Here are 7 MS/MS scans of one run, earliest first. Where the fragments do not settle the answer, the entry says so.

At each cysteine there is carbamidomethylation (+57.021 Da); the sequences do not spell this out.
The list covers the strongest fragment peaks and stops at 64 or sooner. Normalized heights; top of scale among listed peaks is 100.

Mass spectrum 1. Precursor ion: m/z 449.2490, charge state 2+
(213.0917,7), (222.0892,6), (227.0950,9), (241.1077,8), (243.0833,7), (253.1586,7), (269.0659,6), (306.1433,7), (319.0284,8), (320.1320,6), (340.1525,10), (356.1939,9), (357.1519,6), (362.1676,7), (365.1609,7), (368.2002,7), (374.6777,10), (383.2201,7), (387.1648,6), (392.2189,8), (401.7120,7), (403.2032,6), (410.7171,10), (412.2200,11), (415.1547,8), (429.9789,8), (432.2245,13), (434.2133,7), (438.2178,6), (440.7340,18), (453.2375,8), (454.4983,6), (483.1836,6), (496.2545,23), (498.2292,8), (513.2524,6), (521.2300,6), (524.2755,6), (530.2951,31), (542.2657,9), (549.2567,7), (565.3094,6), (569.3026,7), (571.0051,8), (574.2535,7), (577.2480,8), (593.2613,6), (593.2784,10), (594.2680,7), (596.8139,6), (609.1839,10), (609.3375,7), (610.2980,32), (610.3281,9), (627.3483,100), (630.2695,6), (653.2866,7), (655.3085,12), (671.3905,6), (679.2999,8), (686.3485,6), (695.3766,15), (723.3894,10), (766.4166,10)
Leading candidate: NRPQNLR
ID confidence: 0.95
Backbone bonds with an ion: 5 of 6
Observed mass: 896.483 Da
Matched peaks:
(213.0917,7) [?], (222.0892,6) [?], (227.0950,9) [?], (241.1077,8) [?], (243.0833,7) [?], (253.1586,7) [?], (269.0659,6) [?], (306.1433,7) [?], (319.0284,8) [?], (320.1320,6) [?], (340.1525,10) [?], (356.1939,9) [?], (357.1519,6) [?], (362.1676,7) [?], (365.1609,7) [?], (368.2002,7) [b(3)], (374.6777,10) [?], (383.2201,7) [?], (387.1648,6) [?], (392.2189,8) [?], (401.7120,7) [?], (403.2032,6) [?], (410.7171,10) [?], (412.2200,11) [?], (415.1547,8) [?], (429.9789,8) [?], (432.2245,13) [?], (434.2133,7) [?], (438.2178,6) [?], (440.7340,18) [prec-NH3^2+], (453.2375,8) [internal PQNL], (454.4983,6) [?], (483.1836,6) [?], (496.2545,23) [b(4)], (498.2292,8) [?], (513.2524,6) [?], (521.2300,6) [?], (524.2755,6) [?], (530.2951,31) [y(4)], (542.2657,9) [?], (549.2567,7) [?], (565.3094,6) [?], (569.3026,7) [?], (571.0051,8) [?], (574.2535,7) [?], (577.2480,8) [?], (593.2613,6) [?], (593.2784,10) [b(5)-NH3], (594.2680,7) [?], (596.8139,6) [?], (609.1839,10) [?], (609.3375,7) [?], (610.2980,32) [b(5)], (610.3281,9) [y(5)-NH3], (627.3483,100) [y(5)], (630.2695,6) [?], (653.2866,7) [?], (655.3085,12) [?], (671.3905,6) [?], (679.2999,8) [?], (686.3485,6) [?], (695.3766,15) [?], (723.3894,10) [b(6)], (766.4166,10) [y(6)-NH3]

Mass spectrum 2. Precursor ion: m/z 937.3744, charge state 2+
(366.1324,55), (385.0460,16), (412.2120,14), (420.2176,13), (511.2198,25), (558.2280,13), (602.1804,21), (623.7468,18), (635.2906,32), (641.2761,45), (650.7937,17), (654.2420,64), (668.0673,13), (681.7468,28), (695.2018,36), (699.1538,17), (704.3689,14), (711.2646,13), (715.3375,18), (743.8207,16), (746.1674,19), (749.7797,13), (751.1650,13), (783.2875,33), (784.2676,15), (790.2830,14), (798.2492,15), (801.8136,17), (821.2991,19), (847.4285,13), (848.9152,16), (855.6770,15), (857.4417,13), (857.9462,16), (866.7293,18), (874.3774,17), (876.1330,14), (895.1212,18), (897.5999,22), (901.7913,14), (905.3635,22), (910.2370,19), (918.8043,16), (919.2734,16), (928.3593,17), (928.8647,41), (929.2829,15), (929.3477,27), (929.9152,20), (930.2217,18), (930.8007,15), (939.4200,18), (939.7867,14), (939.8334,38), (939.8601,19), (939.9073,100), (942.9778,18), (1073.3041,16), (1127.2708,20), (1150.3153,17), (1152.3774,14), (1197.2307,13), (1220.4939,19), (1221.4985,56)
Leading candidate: unassigned
Observed mass: 1872.734 Da

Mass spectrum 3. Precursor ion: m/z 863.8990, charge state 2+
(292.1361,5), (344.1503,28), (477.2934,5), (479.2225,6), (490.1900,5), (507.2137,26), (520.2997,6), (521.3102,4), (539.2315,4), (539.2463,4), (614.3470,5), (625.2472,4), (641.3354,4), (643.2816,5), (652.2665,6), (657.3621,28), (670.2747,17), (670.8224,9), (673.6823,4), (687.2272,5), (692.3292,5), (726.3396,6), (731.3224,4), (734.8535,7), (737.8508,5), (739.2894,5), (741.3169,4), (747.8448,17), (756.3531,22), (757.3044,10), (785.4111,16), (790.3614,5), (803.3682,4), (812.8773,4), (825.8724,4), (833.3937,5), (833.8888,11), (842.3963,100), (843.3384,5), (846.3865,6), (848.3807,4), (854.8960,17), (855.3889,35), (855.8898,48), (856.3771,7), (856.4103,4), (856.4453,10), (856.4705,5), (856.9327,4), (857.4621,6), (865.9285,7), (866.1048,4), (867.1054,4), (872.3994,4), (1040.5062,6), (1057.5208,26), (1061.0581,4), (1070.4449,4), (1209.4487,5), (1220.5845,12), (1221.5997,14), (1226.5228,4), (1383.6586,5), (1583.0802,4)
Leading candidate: SQQYYSNAQHK[+43.0058]TTK
ID confidence: 0.75
Competing matches: SQQYYSNAQHKTTK[+43.0058], probability 0.10
Same sequence; the site is what is uncertain.
Observed mass: 1725.783 Da
Matched peaks (best match):
(292.1361,5) [?], (344.1503,28) [b(3)], (477.2934,5) [?], (479.2225,6) [?], (490.1900,5) [b(4)-NH3], (507.2137,26) [b(4)], (520.2997,6) [y(4)], (521.3102,4) [?], (539.2315,4) [?], (539.2463,4) [?], (614.3470,5) [?], (625.2472,4) [?], (641.3354,4) [?], (643.2816,5) [?], (652.2665,6) [b(5)-H2O], (657.3621,28) [y(5)], (670.2747,17) [b(5)], (670.8224,9) [?], (673.6823,4) [?], (687.2272,5) [?], (692.3292,5) [y(11)^2+], (726.3396,6) [?], (731.3224,4) [b(12)-H2O^2+], (734.8535,7) [?], (737.8508,5) [?], (739.2894,5) [b(6)-H2O], (741.3169,4) [?], (747.8448,17) [y(12)-NH3^2+], (756.3531,22) [y(12)^2+], (757.3044,10) [b(6)], (785.4111,16) [y(6)], (790.3614,5) [?], (803.3682,4) [?], (812.8773,4) [?], (825.8724,4) [?], (833.3937,5) [?], (833.8888,11) [?], (842.3963,100) [?], (843.3384,5) [?], (846.3865,6) [?], (848.3807,4) [?], (854.8960,17) [prec-H2O^2+], (855.3889,35) [prec-NH3^2+], (855.8898,48) [prec-NH3^2+ M+1], (856.3771,7) [?], (856.4103,4) [?], (856.4453,10) [?], (856.4705,5) [y(7)], (856.9327,4) [?], (857.4621,6) [?], (865.9285,7) [?], (866.1048,4) [?], (867.1054,4) [?], (872.3994,4) [?], (1040.5062,6) [y(9)-NH3], (1057.5208,26) [y(9)], (1061.0581,4) [?], (1070.4449,4) [b(9)], (1209.4487,5) [?], (1220.5845,12) [y(10)], (1221.5997,14) [?], (1226.5228,4) [?], (1383.6586,5) [y(11)], (1583.0802,4) [?]

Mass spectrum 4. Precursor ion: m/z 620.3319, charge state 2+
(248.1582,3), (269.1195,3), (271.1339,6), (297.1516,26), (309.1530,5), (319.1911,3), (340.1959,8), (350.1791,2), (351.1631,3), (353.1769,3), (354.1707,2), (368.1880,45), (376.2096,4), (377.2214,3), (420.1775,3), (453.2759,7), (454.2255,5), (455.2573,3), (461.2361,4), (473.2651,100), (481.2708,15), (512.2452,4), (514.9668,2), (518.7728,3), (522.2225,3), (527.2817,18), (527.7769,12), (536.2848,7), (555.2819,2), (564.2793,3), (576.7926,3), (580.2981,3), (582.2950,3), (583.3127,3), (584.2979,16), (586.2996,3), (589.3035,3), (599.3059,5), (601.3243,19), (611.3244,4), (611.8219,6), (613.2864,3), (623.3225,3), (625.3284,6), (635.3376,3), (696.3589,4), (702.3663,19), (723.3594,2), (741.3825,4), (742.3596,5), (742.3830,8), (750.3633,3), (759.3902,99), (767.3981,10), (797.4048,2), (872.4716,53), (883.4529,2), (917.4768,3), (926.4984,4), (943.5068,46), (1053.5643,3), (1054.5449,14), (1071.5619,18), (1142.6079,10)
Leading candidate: PAQAIGTQPGATK
ID confidence: 0.99
Backbone bonds with an ion: 11 of 12
Observed mass: 1238.649 Da
Matched peaks:
(248.1582,3) [y(2)], (269.1195,3) [?], (271.1339,6) [internal AQA], (297.1516,26) [b(3)], (309.1530,5) [?], (319.1911,3) [y(3)], (340.1959,8) [a(4)], (350.1791,2) [b(4)-H2O], (351.1631,3) [b(4)-NH3], (353.1769,3) [?], (354.1707,2) [internal QPGA], (368.1880,45) [b(4)], (376.2096,4) [y(4)], (377.2214,3) [?], (420.1775,3) [?], (453.2759,7) [a(5)], (454.2255,5) [?], (455.2573,3) [y(5)-H2O], (461.2361,4) [?], (473.2651,100) [y(5)], (481.2708,15) [b(5)], (512.2452,4) [?], (514.9668,2) [?], (518.7728,3) [?], (522.2225,3) [?], (527.2817,18) [y(11)-H2O^2+], (527.7769,12) [y(11)-NH3^2+], (536.2848,7) [y(11)^2+], (555.2819,2) [?], (564.2793,3) [?], (576.7926,3) [?], (580.2981,3) [?], (582.2950,3) [?], (583.3127,3) [y(6)-H2O], (584.2979,16) [y(6)-NH3], (586.2996,3) [?], (589.3035,3) [?], (599.3059,5) [?], (601.3243,19) [y(6)], (611.3244,4) [prec-H2O^2+], (611.8219,6) [prec-NH3^2+], (613.2864,3) [?], (623.3225,3) [?], (625.3284,6) [?], (635.3376,3) [?], (696.3589,4) [?], (702.3663,19) [y(7)], (723.3594,2) [?], (741.3825,4) [y(8)-H2O], (742.3596,5) [y(8)-NH3], (742.3830,8) [?], (750.3633,3) [b(8)-NH3], (759.3902,99) [y(8)], (767.3981,10) [b(8)], (797.4048,2) [?], (872.4716,53) [y(9)], (883.4529,2) [?], (917.4768,3) [?], (926.4984,4) [?], (943.5068,46) [y(10)], (1053.5643,3) [y(11)-H2O], (1054.5449,14) [y(11)-NH3], (1071.5619,18) [y(11)], (1142.6079,10) [y(12)]

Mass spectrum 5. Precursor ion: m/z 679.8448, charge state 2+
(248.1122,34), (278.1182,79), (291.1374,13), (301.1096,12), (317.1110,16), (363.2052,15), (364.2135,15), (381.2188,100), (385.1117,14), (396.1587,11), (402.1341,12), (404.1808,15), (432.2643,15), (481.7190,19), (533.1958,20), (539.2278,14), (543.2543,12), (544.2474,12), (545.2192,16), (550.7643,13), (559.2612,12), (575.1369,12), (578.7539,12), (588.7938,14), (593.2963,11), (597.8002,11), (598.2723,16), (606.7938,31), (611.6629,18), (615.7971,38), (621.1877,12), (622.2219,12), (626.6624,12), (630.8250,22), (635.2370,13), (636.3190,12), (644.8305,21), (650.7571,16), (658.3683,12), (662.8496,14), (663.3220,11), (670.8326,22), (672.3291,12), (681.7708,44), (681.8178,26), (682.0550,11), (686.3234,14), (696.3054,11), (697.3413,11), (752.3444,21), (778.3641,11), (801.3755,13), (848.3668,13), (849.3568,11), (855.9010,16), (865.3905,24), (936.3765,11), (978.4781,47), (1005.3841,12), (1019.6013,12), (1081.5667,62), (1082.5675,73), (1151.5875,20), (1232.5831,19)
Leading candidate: not identified
Observed mass: 1357.675 Da

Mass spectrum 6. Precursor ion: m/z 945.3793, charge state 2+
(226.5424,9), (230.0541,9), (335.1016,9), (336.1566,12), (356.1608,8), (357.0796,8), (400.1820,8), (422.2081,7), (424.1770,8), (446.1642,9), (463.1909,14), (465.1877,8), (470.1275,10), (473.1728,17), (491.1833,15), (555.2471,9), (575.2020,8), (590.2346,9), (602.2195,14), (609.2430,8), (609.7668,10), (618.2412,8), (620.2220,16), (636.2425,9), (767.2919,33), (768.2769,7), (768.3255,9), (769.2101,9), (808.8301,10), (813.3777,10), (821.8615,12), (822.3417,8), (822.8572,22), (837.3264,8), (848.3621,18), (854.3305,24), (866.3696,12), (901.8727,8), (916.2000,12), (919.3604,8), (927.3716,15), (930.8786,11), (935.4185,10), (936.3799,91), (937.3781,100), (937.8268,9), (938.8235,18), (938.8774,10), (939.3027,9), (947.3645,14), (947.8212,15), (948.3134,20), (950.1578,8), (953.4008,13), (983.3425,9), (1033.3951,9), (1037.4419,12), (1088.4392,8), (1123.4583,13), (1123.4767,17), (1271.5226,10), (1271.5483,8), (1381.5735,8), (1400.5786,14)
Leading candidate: none found
Observed mass: 1888.744 Da

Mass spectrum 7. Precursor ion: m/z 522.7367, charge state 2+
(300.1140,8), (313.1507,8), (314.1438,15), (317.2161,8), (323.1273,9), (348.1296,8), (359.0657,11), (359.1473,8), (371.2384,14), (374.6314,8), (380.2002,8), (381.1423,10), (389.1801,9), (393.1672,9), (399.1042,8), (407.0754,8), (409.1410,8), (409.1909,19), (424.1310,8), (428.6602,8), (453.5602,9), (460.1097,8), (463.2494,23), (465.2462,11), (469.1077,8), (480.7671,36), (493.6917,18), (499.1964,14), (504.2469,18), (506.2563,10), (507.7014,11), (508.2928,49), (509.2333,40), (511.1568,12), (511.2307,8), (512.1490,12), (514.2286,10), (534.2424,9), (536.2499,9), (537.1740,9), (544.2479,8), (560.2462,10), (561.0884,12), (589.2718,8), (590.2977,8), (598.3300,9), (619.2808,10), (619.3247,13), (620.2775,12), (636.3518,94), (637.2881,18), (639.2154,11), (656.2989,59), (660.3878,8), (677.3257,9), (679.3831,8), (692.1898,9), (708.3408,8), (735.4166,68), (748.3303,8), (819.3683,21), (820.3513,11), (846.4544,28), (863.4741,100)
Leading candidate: GS[-18.0106]VYFTCTK
ID confidence: 0.85
Backbone bonds with an ion: 4 of 8
Observed mass: 1043.459 Da
Matched peaks:
(300.1140,8) [?], (313.1507,8) [?], (314.1438,15) [?], (317.2161,8) [?], (323.1273,9) [?], (348.1296,8) [?], (359.0657,11) [?], (359.1473,8) [?], (371.2384,14) [?], (374.6314,8) [?], (380.2002,8) [?], (381.1423,10) [?], (389.1801,9) [b(4)], (393.1672,9) [?], (399.1042,8) [?], (407.0754,8) [?], (409.1410,8) [?], (409.1909,19) [?], (424.1310,8) [?], (428.6602,8) [?], (453.5602,9) [?], (460.1097,8) [?], (463.2494,23) [?], (465.2462,11) [?], (469.1077,8) [?], (480.7671,36) [?], (493.6917,18) [?], (499.1964,14) [?], (504.2469,18) [?], (506.2563,10) [?], (507.7014,11) [?], (508.2928,49) [?], (509.2333,40) [y(4)], (511.1568,12) [?], (511.2307,8) [?], (512.1490,12) [?], (514.2286,10) [prec-NH3^2+], (534.2424,9) [?], (536.2499,9) [b(5)], (537.1740,9) [?], (544.2479,8) [?], (560.2462,10) [?], (561.0884,12) [?], (589.2718,8) [?], (590.2977,8) [?], (598.3300,9) [?], (619.2808,10) [b(6)-H2O], (619.3247,13) [?], (620.2775,12) [?], (636.3518,94) [?], (637.2881,18) [b(6)], (639.2154,11) [?], (656.2989,59) [y(5)], (660.3878,8) [?], (677.3257,9) [?], (679.3831,8) [?], (692.1898,9) [?], (708.3408,8) [?], (735.4166,68) [?], (748.3303,8) [?], (819.3683,21) [y(6)], (820.3513,11) [?], (846.4544,28) [?], (863.4741,100) [?]

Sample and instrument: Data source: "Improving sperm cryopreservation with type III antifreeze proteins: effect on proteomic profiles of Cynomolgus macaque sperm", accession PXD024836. Sample conditions: organism: Macaca fascicularis; material: sperm. Proteins were subjected to digestion with trypsin. What were the spectra measured on? timsTOF Pro.